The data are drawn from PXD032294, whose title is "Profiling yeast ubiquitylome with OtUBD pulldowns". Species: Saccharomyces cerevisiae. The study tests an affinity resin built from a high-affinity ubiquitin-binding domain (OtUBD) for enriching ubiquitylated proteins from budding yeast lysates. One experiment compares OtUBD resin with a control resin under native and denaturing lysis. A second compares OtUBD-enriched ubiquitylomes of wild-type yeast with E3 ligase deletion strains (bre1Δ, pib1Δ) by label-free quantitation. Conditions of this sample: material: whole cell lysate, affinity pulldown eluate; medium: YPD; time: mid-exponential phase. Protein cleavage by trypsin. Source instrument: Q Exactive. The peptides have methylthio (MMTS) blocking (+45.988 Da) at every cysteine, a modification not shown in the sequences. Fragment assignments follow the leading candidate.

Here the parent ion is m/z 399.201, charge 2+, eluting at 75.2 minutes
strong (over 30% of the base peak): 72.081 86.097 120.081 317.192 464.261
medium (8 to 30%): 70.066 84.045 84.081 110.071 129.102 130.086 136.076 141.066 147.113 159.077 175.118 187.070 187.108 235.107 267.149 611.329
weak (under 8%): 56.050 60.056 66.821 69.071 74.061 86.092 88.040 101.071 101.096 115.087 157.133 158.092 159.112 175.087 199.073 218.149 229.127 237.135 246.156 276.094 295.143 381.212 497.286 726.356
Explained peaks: 175.12 is y1 +R | 246.16 is y2 +A | 317.19 is y3 +A | 464.26 is y4 +F | 611.33 is y5 +F | 726.36 is y6 +D | 187.07 is b2 +AD | 158.09 is y1-NH3 | 229.13 is y2-NH3 | 159.08 is a2 | 267.15 is int. FF-CO | 295.14 is int. FF | 88.04 is imm(D) | 120.08 is imm(F)
Proposed peptides:
1. ADFFAAR (confident)
Modifications: none
Elemental formula: C37H52N10O10
Cleavages seen: 6 of 6
Protein match: Vacuolar segregation protein 7 (VAC7, P53950)
Protein positions: 426-432
Species: Saccharomyces cerevisiae
Order not shown by the fragments: none